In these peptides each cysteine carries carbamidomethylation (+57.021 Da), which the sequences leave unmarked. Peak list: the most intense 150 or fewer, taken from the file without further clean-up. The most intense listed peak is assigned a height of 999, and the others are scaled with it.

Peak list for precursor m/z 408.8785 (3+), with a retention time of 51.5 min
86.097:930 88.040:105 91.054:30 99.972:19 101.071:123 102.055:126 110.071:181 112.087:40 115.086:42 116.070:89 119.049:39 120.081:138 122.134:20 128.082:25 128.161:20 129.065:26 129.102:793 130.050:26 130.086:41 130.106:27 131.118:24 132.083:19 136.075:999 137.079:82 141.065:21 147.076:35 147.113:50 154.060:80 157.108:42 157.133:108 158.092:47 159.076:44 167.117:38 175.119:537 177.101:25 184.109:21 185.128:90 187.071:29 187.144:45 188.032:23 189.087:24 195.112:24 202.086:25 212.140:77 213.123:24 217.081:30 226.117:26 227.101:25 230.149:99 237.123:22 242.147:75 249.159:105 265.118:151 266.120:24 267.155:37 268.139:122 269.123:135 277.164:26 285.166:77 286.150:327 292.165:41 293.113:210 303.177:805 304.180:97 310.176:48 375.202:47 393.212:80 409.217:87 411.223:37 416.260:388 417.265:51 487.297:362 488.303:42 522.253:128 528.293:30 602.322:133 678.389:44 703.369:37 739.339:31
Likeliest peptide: TKYETDAIQR, 98%
Modified residues: none
Intensity explained: 71%
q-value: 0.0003
Precursor neutral mass: 1223.614 Da
Order not shown by the fragments: T1-K2
Ions assigned: 175.119: y(1) +R, 303.177: y(2) +Q, 416.260: y(3) +I, 487.297: y(4) +A, 602.322: y(5) +D, 703.369: y(6) +T, 230.149: b(2) +TK, 393.212: b(3) +Y, 522.253: b(4) +E, 157.108: y(1)-H2O, 158.092: y(1)-NH3, 285.166: y(2)-H2O, 286.150: y(2)-NH3, 212.140: b(2)-H2O, 213.123: b(2)-NH3, 375.202: b(3)-H2O, 157.133: AI-CO internal, 159.076: DA-CO internal, 185.128: AI internal, 187.071: DA internal, 189.087: TD-CO internal, 217.081: TD internal, 242.147: IQ internal, 265.118: YE-CO internal, 292.165: KY internal, 293.113: YE internal, 86.097: immonium L/I, 88.040: immonium D, 101.071: immonium Q, 102.055: immonium E, 112.087: immonium R-NH3, 136.075: immonium Y, 137.079: immonium Y+i, 266.120: YE-CO internal+i, 304.180: y(2)+i, 417.265: y(3)+i, 488.303: y(4)+i

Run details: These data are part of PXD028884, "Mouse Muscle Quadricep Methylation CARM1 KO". Source organism: Mus musculus. Recorded for this sample: material: quadriceps muscle; genotype: CARM1 muscle knockout; extract: monomethyl arginine immunoaffinity enrichment. Digestion was done with trypsin. The measurements used Q Exactive HF as the mass spectrometer and HCD for fragmentation.